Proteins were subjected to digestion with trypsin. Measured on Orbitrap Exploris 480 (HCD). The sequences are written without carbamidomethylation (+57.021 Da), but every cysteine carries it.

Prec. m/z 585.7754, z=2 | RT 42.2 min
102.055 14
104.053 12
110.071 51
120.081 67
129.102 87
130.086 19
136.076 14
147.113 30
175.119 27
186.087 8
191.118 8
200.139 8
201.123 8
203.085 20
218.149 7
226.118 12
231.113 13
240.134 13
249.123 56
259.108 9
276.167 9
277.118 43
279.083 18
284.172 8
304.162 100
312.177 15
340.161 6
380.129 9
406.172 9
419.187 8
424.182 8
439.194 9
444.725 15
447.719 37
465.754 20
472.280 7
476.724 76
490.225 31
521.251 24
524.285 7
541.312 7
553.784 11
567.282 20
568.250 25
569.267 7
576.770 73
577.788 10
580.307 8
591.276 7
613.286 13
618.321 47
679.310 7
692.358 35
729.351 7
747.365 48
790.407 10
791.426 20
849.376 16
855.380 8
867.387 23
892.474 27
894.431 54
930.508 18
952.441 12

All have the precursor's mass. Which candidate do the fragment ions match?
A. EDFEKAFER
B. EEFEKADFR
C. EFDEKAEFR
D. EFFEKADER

Which one? D, EFFEKADER.

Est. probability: 0.99
Labelled peaks: 102.06: a1+ | 120.08: immonium F | 175.12: y1+ | 200.14: int KA | 249.12: a2+ | 259.11: b2-H2O+ | 277.12: b2+ | 304.16: y2+ | 406.17: b3-H2O+ | 419.19: y3+ | 424.18: b3+ | 447.72: y7++ | 490.23: y4+ | 521.25: y8++ | 576.77: precursor-H2O++ | 618.32: y5+ | 729.35: y6-H2O+ | 747.37: y6+ | 849.38: b7-H2O+ | 867.39: b7+ | 894.43: y7+